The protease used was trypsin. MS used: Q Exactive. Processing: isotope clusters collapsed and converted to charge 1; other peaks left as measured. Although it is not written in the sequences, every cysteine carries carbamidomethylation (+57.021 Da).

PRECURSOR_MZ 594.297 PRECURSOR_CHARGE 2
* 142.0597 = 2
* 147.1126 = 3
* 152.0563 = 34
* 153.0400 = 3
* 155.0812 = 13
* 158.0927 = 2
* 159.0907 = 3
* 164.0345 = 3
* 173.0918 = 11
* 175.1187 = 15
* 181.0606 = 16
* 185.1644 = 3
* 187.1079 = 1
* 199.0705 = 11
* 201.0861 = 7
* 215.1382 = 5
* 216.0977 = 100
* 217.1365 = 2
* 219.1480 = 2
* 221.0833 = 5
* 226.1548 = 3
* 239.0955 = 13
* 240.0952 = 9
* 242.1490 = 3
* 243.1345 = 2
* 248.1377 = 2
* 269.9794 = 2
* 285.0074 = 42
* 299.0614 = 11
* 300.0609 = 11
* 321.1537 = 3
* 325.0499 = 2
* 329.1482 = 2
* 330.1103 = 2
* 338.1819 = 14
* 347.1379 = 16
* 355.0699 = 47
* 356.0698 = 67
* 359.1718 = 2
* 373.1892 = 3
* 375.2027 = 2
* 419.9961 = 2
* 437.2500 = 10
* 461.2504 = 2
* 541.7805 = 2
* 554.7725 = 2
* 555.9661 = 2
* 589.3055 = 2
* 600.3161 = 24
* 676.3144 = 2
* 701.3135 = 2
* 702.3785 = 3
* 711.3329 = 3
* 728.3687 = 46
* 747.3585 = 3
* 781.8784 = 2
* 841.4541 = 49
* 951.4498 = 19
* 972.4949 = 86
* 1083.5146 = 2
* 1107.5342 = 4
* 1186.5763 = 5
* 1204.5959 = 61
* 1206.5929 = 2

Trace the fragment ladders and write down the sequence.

The precursor appears at m/z 594.297 with charge 2+; its neutral mass is 1186.579 Da.

y-ion ladder, read starting at the C-terminus, from H2O plus a proton (19.018):
y1 175.1187: +156.1009 = R
y2 338.1819: +163.0632 = Y
y3 437.2500: +99.0681 = V
y4 600.3161: +163.0661 = Y
y5 728.3687: +128.0526 = Q
y6 841.4541: +113.0854 = L/I
y7 972.4949: +131.0408 = M
Mass difference, last y ion to MH+: 215.09 = possibly N + T, or Q + S

b-ion series, N-terminus onward, starting at 1.007 (a proton):
b2 216.0977: +215.0904 = possibly N + T, or Q + S
b3 347.1379: +131.0402 = M

So far the sequence reads <gap 215.0904>MLQYVYR, with masses in place of the unread parts. Each L may be isoleucine.

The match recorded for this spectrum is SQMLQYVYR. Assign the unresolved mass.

The gap of 215.0904 is SQ, calculated 215.091.
Its calculated mass is 1186.580 Da, and the precursor gives 1186.579.

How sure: confident
Explained peaks:
y1 175.12
y2 338.18
y3 437.25
y4 600.32
y5 728.37
y6 841.45
y7 972.49
b2 216.10
b3 347.14
y1-NH3 158.09
y2-NH3 321.15
b2-NH3 199.07
b3-NH3 330.11
internal-LQ 242.15
internal-QML 373.19